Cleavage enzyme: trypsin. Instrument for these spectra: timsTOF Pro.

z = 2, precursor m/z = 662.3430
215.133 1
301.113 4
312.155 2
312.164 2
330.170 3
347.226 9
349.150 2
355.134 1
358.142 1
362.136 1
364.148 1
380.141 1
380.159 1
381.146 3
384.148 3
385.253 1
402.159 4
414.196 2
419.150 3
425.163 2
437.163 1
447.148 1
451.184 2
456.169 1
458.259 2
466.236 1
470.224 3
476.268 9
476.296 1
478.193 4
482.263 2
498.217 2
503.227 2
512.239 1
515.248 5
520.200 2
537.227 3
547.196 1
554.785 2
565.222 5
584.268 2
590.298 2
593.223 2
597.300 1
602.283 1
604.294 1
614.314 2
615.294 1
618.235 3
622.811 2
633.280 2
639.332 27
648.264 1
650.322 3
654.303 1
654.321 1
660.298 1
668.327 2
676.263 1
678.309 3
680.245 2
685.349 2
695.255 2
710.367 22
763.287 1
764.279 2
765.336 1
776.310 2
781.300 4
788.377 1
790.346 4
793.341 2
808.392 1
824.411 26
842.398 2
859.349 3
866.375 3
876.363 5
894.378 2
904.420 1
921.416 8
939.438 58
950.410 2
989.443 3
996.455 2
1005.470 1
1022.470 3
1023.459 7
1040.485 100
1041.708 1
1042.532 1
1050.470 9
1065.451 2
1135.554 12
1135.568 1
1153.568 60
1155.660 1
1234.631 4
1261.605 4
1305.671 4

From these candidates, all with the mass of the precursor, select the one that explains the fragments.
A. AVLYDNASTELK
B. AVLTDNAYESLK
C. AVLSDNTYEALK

Answer: B
The b and y ions that match come to 2 for A, 11 for B and 2 for C.

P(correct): 0.99
Peak labels:
301.113: int. DNA
347.226: y3+
349.150: int. NAY
362.136: int. YES-H2O
364.148: int. AYE
380.141: int. YES
402.159: int. TDNA
451.184: int. AYES
458.259: y4-H2O+
470.224: y8++
476.268: y4+
478.193: int. NAYE
482.263: b5-H2O+
614.314: b6+
639.332: y5+
668.327: b7-NH3+
685.349: b7+
710.367: y6+
824.411: y7+
939.438: y8+
1022.470: y9-H2O+
1023.459: y9-NH3+
1040.485: y9+
1135.568: y10-H2O+
1153.568: y10+
1234.631: y11-H2O+